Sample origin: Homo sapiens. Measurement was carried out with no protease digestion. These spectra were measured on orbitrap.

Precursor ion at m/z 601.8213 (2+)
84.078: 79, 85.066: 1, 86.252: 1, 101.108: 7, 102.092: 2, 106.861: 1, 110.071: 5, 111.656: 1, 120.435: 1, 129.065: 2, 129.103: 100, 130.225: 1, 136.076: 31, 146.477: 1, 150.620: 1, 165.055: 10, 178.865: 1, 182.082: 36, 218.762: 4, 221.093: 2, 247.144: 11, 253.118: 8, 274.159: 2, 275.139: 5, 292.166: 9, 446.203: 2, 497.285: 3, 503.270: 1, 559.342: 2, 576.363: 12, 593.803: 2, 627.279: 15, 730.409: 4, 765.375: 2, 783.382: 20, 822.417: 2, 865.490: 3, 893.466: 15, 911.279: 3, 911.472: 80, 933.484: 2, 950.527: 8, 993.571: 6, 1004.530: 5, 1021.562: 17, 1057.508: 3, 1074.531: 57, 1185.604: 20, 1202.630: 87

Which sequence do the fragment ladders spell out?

The 2+ precursor ion, m/z 601.8213, has neutral mass 1201.628 Da.

y-ion ladder, read starting at the C-terminus, from H2O plus a proton (19.018):
y1 182.082: +163.064 = Y
y2 253.118: +71.036 = A
y 627.279: +374.161 = a gap of unknown composition
y 783.382: +156.103 = R
y 911.472: +128.090 = K
y 1074.531: +163.059 = Y
Last y ion to whole peptide (MH+): 128.10 = K

b series read N-terminus first; origin at a proton (1.007):
b2 292.166: +291.159 = possibly K + Y (order not shown)
b4 576.363: +284.197 = possibly K + R (order not shown)
b 950.527: +374.164 = a gap of unknown composition
b 1021.562: +71.035 = A
Mass difference, last b ion to MH+ minus H2O: 163.06 = Y

Together the steps give KYKR[gap 374.164]AY, with each open stretch written as its mass.

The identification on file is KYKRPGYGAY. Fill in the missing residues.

The gap of 374.164 is PGYG, calculated 374.159.
Whole peptide: calculated 1201.624 Da, measured 1201.628.

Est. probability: 99%
Marked peaks:
101.108	a1
129.065	GA internal
136.076	imm. Y
182.082	y1
221.093	GY internal
253.118	y2
274.159	b2-H2O
275.139	b2-NH3
292.166	b2
446.203	PGYGA internal
559.342	b4-NH3
576.363	b4
627.279	y6
783.382	y7
911.472	y8
933.484	b8-NH3
950.527	b8
993.571	a9
1004.530	b9-NH3
1021.562	b9
1057.508	y9-NH3
1074.531	y9
1202.630	precursor